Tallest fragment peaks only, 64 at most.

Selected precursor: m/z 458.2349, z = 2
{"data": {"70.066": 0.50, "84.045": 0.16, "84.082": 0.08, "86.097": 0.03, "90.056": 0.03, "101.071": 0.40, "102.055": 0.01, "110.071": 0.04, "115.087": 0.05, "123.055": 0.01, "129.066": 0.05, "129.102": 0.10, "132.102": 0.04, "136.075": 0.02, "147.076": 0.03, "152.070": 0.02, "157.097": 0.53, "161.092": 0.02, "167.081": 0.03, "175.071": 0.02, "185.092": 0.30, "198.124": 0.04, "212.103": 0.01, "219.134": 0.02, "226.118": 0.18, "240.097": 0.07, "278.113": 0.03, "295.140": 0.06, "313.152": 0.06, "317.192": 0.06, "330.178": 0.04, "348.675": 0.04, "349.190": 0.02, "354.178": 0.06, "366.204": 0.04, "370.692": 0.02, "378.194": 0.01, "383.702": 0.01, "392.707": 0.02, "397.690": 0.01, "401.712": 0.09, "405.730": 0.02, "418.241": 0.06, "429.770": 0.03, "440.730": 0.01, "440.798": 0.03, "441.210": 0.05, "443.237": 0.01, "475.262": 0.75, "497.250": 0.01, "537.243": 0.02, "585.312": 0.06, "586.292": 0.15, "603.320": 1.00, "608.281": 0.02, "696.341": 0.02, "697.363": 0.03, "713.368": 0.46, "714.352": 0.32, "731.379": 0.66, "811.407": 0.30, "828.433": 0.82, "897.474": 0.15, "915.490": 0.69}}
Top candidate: SPQQGTRAA
Estimated probability: 99%
Competing matches: none found
Chemical formula: C36H62N14O14 | Calculated monoisotopic mass: 914.4570 Da | Backbone bonds with an ion: 8 of 8 | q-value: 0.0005 | Measured neutral mass: 914.455 Da
Interpreted peaks: 70.066 -> imm P; 84.045 -> imm Q-NH3; 90.056 -> y1+; 101.071 -> imm Q; 157.097 -> a2+; 161.092 -> y2+; 167.081 -> b2-H2O+; 185.092 -> b2+; 198.124 -> int PQ-CO; 226.118 -> int PQ; 295.140 -> b3-H2O+; 313.152 -> b3+; 317.192 -> y3+; 354.178 -> int PQQ; 378.194 -> b7++; 418.241 -> y4+; 441.210 -> b4+; 443.237 -> int QGTR; 475.262 -> y5+; 585.312 -> y6-H2O+; 586.292 -> y6-NH3+; 603.320 -> y6+; 713.368 -> y7-H2O+; 714.352 -> y7-NH3+; 731.379 -> y7+; 811.407 -> y8-NH3+; 828.433 -> y8+

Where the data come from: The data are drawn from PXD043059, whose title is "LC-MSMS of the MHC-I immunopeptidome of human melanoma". The sample was prepared from Homo sapiens. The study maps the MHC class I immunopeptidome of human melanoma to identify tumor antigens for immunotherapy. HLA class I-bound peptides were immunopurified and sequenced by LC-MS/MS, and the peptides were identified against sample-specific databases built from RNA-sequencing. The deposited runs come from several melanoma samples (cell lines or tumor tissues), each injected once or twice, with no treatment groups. Sample details: extract: MHC class I immunoprecipitated peptides. Take into account that no protease digestion was applied to these peptides. Tandem mass spectra were obtained on orbitrap.